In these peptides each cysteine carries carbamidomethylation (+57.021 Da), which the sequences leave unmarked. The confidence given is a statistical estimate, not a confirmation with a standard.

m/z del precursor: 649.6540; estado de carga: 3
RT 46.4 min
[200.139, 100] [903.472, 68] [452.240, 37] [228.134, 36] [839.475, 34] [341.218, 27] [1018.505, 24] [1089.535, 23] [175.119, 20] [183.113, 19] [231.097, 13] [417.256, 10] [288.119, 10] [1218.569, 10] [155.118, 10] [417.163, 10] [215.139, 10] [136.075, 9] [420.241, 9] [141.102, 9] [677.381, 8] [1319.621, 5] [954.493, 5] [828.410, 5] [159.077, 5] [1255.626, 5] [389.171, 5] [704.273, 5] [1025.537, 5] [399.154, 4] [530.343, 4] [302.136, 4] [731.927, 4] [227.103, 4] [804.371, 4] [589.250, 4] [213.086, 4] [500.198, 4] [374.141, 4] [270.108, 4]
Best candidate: NLLTGETEADPEM[Oxidation]IK[GG]R [0.99]
Modified residues: oxidation on M13 and a diglycine remnant of ubiquitin on K15
Formula: C80H135N23O31S
Monoisotopic mass: 1945.9415 Da
Precursor mass error: -0.7 ppm
Share of listed intensity explained: 86%
Taxon: Mus musculus
Order not fixed by the main ion series: N1-L2, T4-E6, P11-E12
Ions assigned: int. TG = 159.077, y1 = 175.119, a2 = 200.139, int. DP = 213.086, int. LT = 215.139, int. PE = 227.103, b2 = 228.134, int. ET = 231.097, int. TGE-H2O = 270.108, int. TGE = 288.119, int. TEA = 302.136, b3 = 341.218, int. PEM[Oxidation] = 374.141, int. GETE = 417.163, y2 = 417.256, y6-CH4SO++ = 420.241, y6++ = 452.240, y3 = 530.343, y4 = 677.381, y6-CH4SO = 839.475, y6 = 903.472, y7-CH4SO = 954.493, y7 = 1018.505, y8-CH4SO = 1025.537, y8 = 1089.535, y9 = 1218.569, y10-CH4SO = 1255.626, y10 = 1319.621

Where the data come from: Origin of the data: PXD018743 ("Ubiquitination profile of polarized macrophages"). The sample derives from Mus musculus. Recorded for this sample: material: macrophages; treatment: vehicle (PBS); extract: K-ε-GG ubiquitin remnant peptide enrichment. The digestion used trypsin. Setup: Q Exactive, HCD.